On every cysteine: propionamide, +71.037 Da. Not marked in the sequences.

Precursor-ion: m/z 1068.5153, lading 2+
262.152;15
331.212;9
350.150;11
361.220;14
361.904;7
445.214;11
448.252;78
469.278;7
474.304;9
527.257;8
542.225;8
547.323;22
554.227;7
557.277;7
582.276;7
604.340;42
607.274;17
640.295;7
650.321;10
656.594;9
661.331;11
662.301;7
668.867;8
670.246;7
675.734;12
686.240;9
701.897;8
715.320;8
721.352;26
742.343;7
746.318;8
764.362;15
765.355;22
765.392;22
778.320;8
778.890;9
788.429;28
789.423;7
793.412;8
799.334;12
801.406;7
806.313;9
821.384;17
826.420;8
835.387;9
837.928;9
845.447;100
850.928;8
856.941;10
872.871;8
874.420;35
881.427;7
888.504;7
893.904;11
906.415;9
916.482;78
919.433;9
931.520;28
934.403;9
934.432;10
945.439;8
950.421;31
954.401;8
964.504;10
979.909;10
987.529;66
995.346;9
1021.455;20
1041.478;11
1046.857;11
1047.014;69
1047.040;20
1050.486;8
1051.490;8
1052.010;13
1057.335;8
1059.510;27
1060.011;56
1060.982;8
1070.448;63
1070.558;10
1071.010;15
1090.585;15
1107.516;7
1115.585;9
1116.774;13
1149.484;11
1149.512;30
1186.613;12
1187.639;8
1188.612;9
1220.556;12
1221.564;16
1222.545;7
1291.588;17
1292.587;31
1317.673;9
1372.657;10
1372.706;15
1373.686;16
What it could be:
1) FDLSGSR[Deamidated]GEAQAAGPSGVSVSR, probability 85%
Modified residues: citrullination on R7 | Precursor error: -3.9 ppm | Bonds covered: 14 of 21 | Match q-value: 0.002 | From protein: Kelch repeat and BTB domain-containing protein 11 (KBTBD11, O94819) | Organism: Homo sapiens
Ions assigned: y2 (262.152); y3 (361.220); b4-H2O (445.214); y4 (448.252); y5 (547.323); y6 (604.340); b6 (607.274); b7 (764.362); y16^2 (765.392); y8 (788.429); b8 (821.384); y9 (845.447); y10 (916.482); b9 (950.421); y11 (987.529); b10 (1021.455); prec-H2O^2 (1059.510); prec-NH3^2 (1060.011); y12 (1115.585); b11 (1149.512); y13 (1186.613); b12 (1220.556); b12 iso1 (1221.564); b13 (1291.588); y15 (1372.657)

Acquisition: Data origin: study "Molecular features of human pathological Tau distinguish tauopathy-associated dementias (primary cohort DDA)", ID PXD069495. Material from Homo sapiens was analysed. Sample details: material: cerebral cortex; clinical group: Alzheimer disease; extract: sarkosyl-insoluble fraction. The digesting enzyme was trypsin. The spectra were recorded on timsTOF Pro.